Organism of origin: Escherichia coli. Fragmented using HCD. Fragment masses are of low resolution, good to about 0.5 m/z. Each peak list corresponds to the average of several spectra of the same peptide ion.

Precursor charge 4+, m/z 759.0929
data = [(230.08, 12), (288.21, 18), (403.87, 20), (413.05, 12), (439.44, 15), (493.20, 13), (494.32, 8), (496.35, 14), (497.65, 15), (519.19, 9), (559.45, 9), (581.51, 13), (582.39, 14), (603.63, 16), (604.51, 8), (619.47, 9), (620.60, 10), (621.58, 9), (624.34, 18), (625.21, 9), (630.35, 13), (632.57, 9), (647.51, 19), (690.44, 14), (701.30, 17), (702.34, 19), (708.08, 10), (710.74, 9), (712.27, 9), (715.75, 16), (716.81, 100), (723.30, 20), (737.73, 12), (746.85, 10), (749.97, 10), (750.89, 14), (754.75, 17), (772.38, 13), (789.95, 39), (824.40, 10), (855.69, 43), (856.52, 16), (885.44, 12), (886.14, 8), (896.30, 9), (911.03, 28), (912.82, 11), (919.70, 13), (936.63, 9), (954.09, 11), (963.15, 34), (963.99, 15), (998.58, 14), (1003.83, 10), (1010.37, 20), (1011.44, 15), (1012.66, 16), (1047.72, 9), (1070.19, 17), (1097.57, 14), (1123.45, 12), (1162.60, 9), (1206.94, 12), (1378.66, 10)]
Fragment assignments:
ion	m/z
y4	493.20
y5 +H	630.35
y6 +A	701.30
y7 +A	772.38
y8 +L	885.44
y9 +L	998.58
y11++ +QH	632.57
y12 +D	1378.66
y14++ +AE	789.95
y15++ +M	855.69
y16++ +Q	919.70
y17++ +S	963.15
y18++ +V	1012.66
y19++ +D	1070.19
b4	496.35
b5 +Q	624.34
b6 +V	723.30
b7 +T	824.40
b9 +AD	1010.37
b16++	886.14
b5 isotope	625.21
b9 isotope	1011.44
Rank 1: YM(ox)QGQVTADVSQMAEDQHLLAAHC(cam)DAK, probability 99%
Modifications: oxidation on M2 and carbamidomethylation on C24
Chemical formula: C125H197N37O45S3
Protein: tRNA-modifying protein YgfZ (ygfZ, P0ADE8)
Taxon: Escherichia coli
Residues the ladder does not order: Y1-G4, A14-E15, Q17-H18, C24-K27